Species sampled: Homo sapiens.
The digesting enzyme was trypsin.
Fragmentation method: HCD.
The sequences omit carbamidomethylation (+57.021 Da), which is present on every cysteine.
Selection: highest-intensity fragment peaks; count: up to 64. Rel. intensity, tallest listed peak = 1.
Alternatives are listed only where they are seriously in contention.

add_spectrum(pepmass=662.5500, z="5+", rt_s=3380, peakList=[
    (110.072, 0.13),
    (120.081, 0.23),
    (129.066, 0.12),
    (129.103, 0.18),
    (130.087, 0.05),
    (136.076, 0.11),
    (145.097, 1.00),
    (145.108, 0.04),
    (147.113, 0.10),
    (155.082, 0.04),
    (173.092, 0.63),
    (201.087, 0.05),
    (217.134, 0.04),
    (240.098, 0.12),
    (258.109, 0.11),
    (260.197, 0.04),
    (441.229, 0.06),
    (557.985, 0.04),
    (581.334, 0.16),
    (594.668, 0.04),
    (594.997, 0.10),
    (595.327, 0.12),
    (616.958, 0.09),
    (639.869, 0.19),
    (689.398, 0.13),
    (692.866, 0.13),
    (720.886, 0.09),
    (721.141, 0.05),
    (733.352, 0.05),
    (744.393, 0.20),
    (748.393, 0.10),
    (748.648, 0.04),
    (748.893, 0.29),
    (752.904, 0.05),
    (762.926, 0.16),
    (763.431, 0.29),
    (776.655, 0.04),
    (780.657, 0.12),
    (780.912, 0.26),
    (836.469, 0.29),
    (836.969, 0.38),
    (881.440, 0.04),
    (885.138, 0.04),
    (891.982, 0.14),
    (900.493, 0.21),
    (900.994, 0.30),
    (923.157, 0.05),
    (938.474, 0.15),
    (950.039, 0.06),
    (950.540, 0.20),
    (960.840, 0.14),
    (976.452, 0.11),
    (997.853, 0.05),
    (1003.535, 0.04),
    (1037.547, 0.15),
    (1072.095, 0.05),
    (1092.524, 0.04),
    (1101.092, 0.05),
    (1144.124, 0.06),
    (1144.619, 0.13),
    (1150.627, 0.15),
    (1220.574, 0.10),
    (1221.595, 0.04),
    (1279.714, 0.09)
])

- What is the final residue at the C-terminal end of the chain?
  Lysine, K.

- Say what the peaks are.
  147.113,y1+ +K
260.197,y2+ +I
581.334,y5+ +ASY
744.393,y6+ +Y
881.440,y7+ +H
441.229,y7++
938.474,y8+ +G
1037.547,y9+ +V
1150.627,y10+ +I
639.869,y11++ +K
689.398,y12++ +V
762.926,y13++ +F
836.469,y14++ +F
557.985,y14+++
900.493,y15++ +Q
950.039,y16++ +V
1072.095,y18++ +PF
1144.124,y20++ +SG
173.092,b2+ +TA
129.103,y1-H2O+
130.087,y1-NH3+
891.982,y15-NH3++
155.082,b2-H2O+
145.097,a2+
201.087,internal AE
240.098,internal EQ-H2O
258.109,internal EQ
110.072,immonium H
120.081,immonium F
136.076,immonium Y
763.431,y13++ iso1
836.969,y14++ iso1
900.994,y15++ iso1
1144.619,y20++ iso1

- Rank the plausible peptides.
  {"TAEQINEHVSGPFVQFFVKIVGHYASYIK": "99%"}